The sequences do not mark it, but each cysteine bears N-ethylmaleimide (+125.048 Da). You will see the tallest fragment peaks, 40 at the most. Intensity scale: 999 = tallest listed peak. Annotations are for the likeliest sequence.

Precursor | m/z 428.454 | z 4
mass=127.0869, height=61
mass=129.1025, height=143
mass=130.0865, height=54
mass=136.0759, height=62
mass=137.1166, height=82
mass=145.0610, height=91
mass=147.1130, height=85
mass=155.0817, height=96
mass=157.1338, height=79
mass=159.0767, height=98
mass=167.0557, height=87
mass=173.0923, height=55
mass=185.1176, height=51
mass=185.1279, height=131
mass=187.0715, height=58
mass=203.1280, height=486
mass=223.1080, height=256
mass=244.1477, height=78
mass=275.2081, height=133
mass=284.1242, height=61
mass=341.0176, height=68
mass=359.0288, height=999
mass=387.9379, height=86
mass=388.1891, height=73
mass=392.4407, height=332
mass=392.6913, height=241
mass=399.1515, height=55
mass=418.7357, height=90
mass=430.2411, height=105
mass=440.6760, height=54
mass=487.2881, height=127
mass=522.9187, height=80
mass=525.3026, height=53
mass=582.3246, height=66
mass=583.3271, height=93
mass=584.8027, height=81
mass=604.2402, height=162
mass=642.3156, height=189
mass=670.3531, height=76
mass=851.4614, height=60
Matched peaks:
* 147.11 = y1
* 275.21 = y2
* 487.29 = y4
* 244.15 = y4(2+)
* 584.80 = y11(2+)
* 642.32 = y12(2+)
* 522.92 = y15(3+)
* 392.44 = y15(4+)
* 145.06 = b2
* 129.10 = y1-H2O
* 130.09 = y1-NH3
* 284.12 = int(PGE)
* 399.15 = int(PGEN[Deamidated])
* 392.69 = y15(4+) isotope
Candidate: SGPGEN[Deamidated]GEAHSLSPDKK
Conf.: 85%
Other candidates: none close
PTMs: deamidation on N6; Cleavages seen: 6 of 16; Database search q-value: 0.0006; Organism: Drosophila melanogaster; Precursor neutral mass: 1709.787 Da

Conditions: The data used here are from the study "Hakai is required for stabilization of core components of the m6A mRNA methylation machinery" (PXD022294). Species of origin: Drosophila melanogaster. Conditions of this sample: strain: S2R+; material: cells; silac mix: Hakai knockdown (heavy) vs lacZ control knockdown (light), forward. Enzymatic digestion was performed using trypsin. These are HCD spectra acquired on Q Exactive Plus.